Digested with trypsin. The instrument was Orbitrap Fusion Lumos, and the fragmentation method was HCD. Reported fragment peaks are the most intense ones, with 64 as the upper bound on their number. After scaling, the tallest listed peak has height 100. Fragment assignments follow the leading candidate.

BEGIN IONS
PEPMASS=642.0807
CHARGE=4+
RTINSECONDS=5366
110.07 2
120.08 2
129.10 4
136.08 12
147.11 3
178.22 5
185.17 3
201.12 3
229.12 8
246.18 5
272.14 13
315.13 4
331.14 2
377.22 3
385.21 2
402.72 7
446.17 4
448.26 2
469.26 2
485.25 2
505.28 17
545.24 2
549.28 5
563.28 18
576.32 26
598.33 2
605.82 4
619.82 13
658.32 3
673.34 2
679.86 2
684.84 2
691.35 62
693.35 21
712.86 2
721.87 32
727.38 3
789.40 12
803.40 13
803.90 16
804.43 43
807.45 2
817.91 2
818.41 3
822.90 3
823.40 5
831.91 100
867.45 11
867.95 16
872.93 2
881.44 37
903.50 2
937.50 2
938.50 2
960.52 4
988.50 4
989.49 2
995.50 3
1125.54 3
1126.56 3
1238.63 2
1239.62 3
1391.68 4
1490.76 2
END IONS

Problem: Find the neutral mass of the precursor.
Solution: By the relation M = (m/z − 1.00728) × 4, M is 2564.294 Da.

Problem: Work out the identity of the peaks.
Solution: y1 +K (147.11) | y2 +V (246.18) | y3 +M (377.22) | y4 +A (448.26) | y5 +G (505.28) | y6 +A (576.32) | y7 +D (691.35) | y8 +L (804.43) | y8++ (402.72) | y9 +V (903.50) | y10 +G (960.52) | b2 +RN(+0.98) (272.14) | b5 +GVG (485.25) | b6 +L (598.33) | b7 +E (727.38) | b10 +FNH (1125.54) | b10++ (563.28) | b11 +L (1238.63) | b11++ (619.82) | b12++ +F (693.35) | b13++ +G (721.87) | b14++ +Y (803.40) | b15++ +G (831.91) | b16++ +V (881.44) | b18++ +LD (995.50) | y1-H2O (129.10) | y7-H2O (673.34) | b12-NH3++ (684.84) | b13-H2O++ (712.86) | b15-H2O++ (822.90) | b15-NH3++ (823.40) | b16-NH3++ (872.93) | int. LD-CO (201.12) | int. LD (229.12) | int. DAGA (315.13) | int. AGAM (331.14) | int. GVLD (385.21) | imm. H (110.07) | imm. F (120.08) | imm. Y (136.08) | b14++ isotope (803.90) | b11 isotope (1239.62)

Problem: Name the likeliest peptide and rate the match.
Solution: RN(+0.98)GVGLEFNHLFGYGVLDAGAMVK
Probability correct: 98%

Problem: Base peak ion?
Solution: What appears at m/z 831.91 is b15++, namely the first 15 residues (RNGVGLEFNHLFGYG), charge 2+.

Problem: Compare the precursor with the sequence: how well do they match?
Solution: The theoretical value, m/z 642.0784, yields a relative error of +3.5 ppm.